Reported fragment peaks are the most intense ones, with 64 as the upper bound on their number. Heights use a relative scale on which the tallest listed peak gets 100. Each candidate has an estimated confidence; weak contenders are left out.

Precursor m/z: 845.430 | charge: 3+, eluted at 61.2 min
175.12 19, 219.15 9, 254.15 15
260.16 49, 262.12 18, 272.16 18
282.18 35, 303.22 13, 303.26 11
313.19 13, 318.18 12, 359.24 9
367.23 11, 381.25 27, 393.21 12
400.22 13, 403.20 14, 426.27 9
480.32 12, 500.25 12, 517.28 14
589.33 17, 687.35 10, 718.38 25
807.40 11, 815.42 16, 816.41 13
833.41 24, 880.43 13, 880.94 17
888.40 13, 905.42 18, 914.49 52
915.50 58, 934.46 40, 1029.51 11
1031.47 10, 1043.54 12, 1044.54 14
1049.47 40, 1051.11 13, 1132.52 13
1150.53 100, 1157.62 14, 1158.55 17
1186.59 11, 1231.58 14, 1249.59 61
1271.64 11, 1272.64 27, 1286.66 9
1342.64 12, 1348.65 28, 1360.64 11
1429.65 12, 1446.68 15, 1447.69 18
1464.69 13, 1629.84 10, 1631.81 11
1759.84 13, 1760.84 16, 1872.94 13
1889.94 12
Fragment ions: 175.12: y1+ | 262.12: internal-FN | 282.18: internal-PK(prop) | 359.24: y3+ | 381.25: internal-PK(prop)V | 480.32: internal-PK(prop)VV | 500.25: b5-NH3+ | 517.28: b5+ | 589.33: y5+ | 718.38: y6+ | 815.42: y14++ | 833.41: y7+ | 888.40: b8-NH3+ | 905.42: b8+ | 934.46: y8+ | 1031.47: y9-H2O+ | 1049.47: y9+ | 1132.52: y10-H2O+ | 1150.53: y10+ | 1186.59: b10+ | 1231.58: y11-H2O+ | 1249.59: y11+ | 1348.65: y12+ | 1629.84: y14+ | 1889.94: y16+
Possible identities:
1. GVFNVQMEPK(prop)VVTDTDETELAR (probable)
Modified residues: propionylation on K10; Elemental formula: C109H176N28O39S; Cleavages seen: 13 of 21; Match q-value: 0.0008; Species: Homo sapiens

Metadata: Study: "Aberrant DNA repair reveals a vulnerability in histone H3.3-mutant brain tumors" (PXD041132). The sample analysed here came from Homo sapiens. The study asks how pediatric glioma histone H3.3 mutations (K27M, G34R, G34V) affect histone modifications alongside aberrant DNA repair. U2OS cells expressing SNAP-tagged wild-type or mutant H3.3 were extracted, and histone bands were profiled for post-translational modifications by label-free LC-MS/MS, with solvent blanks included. Recorded for this sample: strain: U2OS; material: cells (histone gel bands from total extract). Cleavage enzyme: trypsin. Setup: Q Exactive HF, HCD.